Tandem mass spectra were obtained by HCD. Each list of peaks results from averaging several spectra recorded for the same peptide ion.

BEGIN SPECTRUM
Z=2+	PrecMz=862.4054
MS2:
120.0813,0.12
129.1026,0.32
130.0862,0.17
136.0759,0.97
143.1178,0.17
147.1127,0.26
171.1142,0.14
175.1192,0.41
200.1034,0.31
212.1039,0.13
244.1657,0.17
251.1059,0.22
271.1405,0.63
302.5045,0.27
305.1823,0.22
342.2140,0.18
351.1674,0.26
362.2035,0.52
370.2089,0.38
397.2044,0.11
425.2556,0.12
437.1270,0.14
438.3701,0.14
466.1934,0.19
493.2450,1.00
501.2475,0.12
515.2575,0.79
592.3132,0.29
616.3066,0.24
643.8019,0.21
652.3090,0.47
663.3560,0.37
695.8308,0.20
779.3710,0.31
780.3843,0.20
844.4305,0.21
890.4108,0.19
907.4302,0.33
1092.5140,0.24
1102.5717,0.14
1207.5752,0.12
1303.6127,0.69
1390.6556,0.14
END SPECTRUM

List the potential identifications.
GIYSPNGQQYTPQDR 0.99

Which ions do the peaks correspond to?
136.0759: Imm-Y, 143.1178: a2, 171.1142: b2, 175.1192: y1, 212.1039: PN internal, 251.1059: YS internal, 515.2575: y4, 616.3066: y5, 643.8019: y11-NH3++, 652.3090: y11++, 695.8308: y12++, 779.3710: y6, 780.3843: y6 isotope, 890.4108: y7-NH3, 907.4302: y7, 1092.5140: y9, 1303.6127: y11, 1390.6556: y12

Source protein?
Pyruvate dehydrogenase E1 component (aceE, P0AFG8), residues 537 to 551.

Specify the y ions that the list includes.
y1, y4, y5, y6, y7, y9, y11 and y12.

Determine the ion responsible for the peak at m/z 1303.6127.
At m/z 1303.6127: y11, corresponding to the last 11 residues (PNGQQYTPQDR), charge 1+.